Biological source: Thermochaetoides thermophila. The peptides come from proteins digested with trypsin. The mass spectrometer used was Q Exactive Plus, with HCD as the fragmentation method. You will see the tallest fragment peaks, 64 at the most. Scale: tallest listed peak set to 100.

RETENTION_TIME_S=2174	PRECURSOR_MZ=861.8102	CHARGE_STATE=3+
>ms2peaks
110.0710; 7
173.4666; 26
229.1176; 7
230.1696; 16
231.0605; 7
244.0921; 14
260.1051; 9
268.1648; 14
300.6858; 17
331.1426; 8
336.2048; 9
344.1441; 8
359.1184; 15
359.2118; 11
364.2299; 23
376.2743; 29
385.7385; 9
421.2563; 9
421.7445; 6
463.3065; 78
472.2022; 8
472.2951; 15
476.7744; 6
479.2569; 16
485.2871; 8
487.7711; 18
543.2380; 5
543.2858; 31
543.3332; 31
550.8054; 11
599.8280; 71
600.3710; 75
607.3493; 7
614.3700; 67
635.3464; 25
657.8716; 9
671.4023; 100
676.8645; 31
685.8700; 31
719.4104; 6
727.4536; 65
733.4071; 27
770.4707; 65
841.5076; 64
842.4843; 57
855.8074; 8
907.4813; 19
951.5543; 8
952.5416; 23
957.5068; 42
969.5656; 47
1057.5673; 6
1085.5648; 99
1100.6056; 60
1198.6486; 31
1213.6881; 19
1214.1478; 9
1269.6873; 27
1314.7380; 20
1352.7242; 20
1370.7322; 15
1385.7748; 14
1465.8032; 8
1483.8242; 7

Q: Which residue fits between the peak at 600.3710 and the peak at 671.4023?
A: The spacing of 71.0313 matches alanine (A), whose residue mass is 71.0371.

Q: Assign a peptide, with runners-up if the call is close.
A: [+229.1629]-EIAALDDQLATLMQAVAHSK[+229.1629]
How sure: 99%

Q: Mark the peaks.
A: 671.4023 -> y4; 1085.5648 -> b8; 463.3065 -> y2; 600.3710 -> y3; 614.3700 -> b4; 770.4707 -> y5; 727.4536 -> b5; 841.5076 -> y6; 1100.6056 -> y8; 842.4843 -> b6; 969.5656 -> y7; 957.5068 -> b7; 1198.6486 -> b9; 543.3332 -> b3; 376.2743 -> y1; 1269.6873 -> b10; 952.5416 -> y7-NH3; 1314.7380 -> y10; 1352.7242 -> b11-H2O; 1213.6881 -> y9; 300.6858 -> y3++; 230.1696 -> cleaved tag; 1370.7322 -> b11; 359.1184 -> int(DDQ); 472.2951 -> b2; 1385.7748 -> y11; 244.0921 -> int(DQ); 359.2118 -> b1; 550.8054 -> y8++; 385.7385 -> y5++; 260.1051 -> int(MQ); 657.8716 -> y10++; 336.2048 -> y4++; 421.2563 -> y6++; 855.8074 -> precursor-H2O+++; 331.1426 -> int(MQA); 1465.8032 -> b12-H2O; 485.2871 -> y7++; 472.2022 -> int(LDDQ); 951.5543 -> y7-H2O; 344.1441 -> int(LDD); 1483.8242 -> b12; 231.0605 -> int(DD); 110.0710 -> Imm-H; 607.3493 -> y9++; 229.1176 -> int(LD); 476.7744 -> y7-NH3++; 1057.5673 -> a8

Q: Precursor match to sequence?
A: The calculated m/z comes out at 861.8121, for an error of -2.2 ppm.

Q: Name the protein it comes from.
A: DM2 domain-containing protein (CTHT_0007300, G0RYN3, Chaetomium thermophilum), residues 428 to 447.

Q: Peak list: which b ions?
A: b1, b2, b3, b4, b5, b6, b7, b8, b9, b10, b11 and b12.